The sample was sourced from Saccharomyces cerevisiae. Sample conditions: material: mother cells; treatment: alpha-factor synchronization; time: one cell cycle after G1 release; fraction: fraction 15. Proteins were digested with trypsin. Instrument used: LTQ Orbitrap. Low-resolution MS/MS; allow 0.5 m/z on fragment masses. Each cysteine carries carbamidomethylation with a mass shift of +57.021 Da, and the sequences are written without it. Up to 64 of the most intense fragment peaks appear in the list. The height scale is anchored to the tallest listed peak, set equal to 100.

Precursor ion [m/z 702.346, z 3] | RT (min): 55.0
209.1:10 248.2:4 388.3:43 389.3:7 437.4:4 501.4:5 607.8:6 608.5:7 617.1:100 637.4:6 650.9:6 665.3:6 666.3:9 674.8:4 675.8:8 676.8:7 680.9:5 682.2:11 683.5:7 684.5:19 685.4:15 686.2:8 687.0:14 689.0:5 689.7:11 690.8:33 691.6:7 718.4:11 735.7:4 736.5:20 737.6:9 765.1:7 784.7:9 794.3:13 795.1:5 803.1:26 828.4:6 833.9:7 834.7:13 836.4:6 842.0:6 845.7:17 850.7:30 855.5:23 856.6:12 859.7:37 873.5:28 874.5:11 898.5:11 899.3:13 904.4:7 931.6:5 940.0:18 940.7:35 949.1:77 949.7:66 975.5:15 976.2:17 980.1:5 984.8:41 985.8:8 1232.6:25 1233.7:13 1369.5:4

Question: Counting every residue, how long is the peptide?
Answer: Residues: 20.

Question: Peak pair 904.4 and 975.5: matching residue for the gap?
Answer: A difference of 71.1 is observed; it matches alanine (A), residue mass 71.0.

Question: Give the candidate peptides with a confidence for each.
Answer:
- HATEVVVHPCATNGMLPGSK - 99%

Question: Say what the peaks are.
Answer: 209.1 = b2; 388.3 = y4; 389.3 = y4 isotope; 437.4 = b8^2; 501.4 = y5; 617.1 = y12^2; 637.4 = b6; 718.4 = b7-H2O; 736.5 = b7; 784.7 = y15^2; 794.3 = b15-H2O^2 or b15-NH3^2; 803.1 = b15^2; 833.9 = y16^2; 850.7 = b16-H2O^2; 855.5 = b8-H2O; 856.6 = b8-H2O isotope; 859.7 = b16^2; 873.5 = b8; 874.5 = b8 isotope; 898.5 = y17^2; 904.4 = y9; 940.0 = y18-H2O^2; 949.1 = y18^2; 975.5 = y10; 980.1 = b19^2; 984.8 = y19^2; 1232.6 = y12; 1233.7 = y12 isotope

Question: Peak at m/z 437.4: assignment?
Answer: The signal at m/z 437.4 is annotated b8^2: the first 8 residues (HATEVVVH), charge 2+.